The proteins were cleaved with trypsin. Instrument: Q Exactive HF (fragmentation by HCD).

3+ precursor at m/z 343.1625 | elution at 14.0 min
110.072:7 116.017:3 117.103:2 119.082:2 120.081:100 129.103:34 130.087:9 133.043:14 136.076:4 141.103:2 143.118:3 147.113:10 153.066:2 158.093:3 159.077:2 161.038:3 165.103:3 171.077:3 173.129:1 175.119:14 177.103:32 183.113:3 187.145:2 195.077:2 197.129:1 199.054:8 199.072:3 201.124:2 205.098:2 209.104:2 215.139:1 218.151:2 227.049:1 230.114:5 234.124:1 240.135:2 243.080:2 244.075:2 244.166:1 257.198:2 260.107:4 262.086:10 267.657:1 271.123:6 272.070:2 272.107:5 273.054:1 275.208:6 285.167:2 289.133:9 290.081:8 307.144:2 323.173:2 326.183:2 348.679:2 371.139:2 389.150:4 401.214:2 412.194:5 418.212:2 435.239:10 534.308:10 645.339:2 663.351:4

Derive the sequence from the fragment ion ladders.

Taking the precursor at m/z 343.1625 with its charge of 3+, we get a neutral mass of 1026.466 Da.

Take water plus a proton (19.018) as the start and read the y series from the C-terminus:
y1 147.113: +128.095 = K
y2 275.208: +128.095 = K
y3 435.239: +160.031 = C(+57.02)
y4 534.308: +99.069 = V
y5 663.351: +129.043 = E
MH+ minus the last y ion: 364.12 = an unresolved gap

From these steps alone: [gap 364.12]EVC[Carbamidomethyl]KK.

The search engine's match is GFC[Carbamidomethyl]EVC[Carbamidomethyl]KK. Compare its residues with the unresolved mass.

364.12: GFC[Carbamidomethyl], 364.121 by calculation
Its calculated mass is 1026.463 Da, and the precursor gives 1026.466.

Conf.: 99%
What each peak is:
ion	m/z
imm F	120.08
y1-H2O	129.10
y1-NH3	130.09
imm C(cam)	133.04
y1	147.11
a2	177.10
b2	205.10
y2-H2O	257.20
int. VC[Carbamidomethyl]	260.11
int. C[Carbamidomethyl]E-CO	262.09
y4²⁺	267.66
int. C[Carbamidomethyl]E-H2O	272.07
y2	275.21
int. C[Carbamidomethyl]K	289.13
int. C[Carbamidomethyl]E	290.08
y5-H2O²⁺	323.17
int. C[Carbamidomethyl]EV-H2O	371.14
int. C[Carbamidomethyl]EV	389.15
y6²⁺	412.19
y3-NH3	418.21
y3	435.24
y4	534.31
y5-H2O	645.34
y5	663.35